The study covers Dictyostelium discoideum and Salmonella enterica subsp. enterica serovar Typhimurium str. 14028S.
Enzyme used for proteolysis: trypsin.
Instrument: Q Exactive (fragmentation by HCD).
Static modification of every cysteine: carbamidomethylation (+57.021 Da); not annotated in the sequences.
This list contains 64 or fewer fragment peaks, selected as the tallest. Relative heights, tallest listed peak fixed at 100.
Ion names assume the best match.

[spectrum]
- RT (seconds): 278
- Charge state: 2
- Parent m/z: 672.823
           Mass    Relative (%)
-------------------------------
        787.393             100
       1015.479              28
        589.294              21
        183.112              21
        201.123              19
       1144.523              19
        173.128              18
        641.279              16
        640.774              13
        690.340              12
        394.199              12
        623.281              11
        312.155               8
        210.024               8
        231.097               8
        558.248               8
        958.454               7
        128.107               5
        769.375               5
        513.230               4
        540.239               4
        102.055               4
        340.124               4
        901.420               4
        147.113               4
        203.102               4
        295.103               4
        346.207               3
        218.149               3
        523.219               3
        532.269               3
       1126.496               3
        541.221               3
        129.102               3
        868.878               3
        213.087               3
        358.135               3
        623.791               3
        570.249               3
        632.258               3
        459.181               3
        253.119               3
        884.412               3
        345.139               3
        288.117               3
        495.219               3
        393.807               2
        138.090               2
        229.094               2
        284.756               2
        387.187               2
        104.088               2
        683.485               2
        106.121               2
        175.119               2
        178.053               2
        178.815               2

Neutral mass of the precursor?
1343.631 Da, calculated as (m/z − 1.00728) × 2.

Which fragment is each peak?
147.113 y1+
218.149 y2+
346.207 y4+
532.269 y6+
589.294 y7+
690.340 y8+
787.393 y9+
394.199 y9++
958.454 y11+
1015.479 y12+
1144.523 y13+
623.281 y14++
201.123 b2+
387.187 b4+
558.248 b6+
129.102 y1-H2O+
769.375 y9-H2O+
884.412 y10-NH3+
1126.496 y13-H2O+
183.112 b2-H2O+
312.155 b3-H2O+
540.239 b6-H2O+
541.221 b6-NH3+
173.128 a2+
203.102 int TE-CO
213.087 int TE-H2O
229.094 int GGN
231.097 int TE
288.117 int TEG
345.139 int TEGG
358.135 int EGGN
102.055 E immonium

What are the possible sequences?
- VTEGGNPTGGEGAAK (prob. 99%)

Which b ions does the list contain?
b2, b4 and b6.

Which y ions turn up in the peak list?
y1, y2, y4, y6, y7, y8, y9, y11, y12, y13 and y14.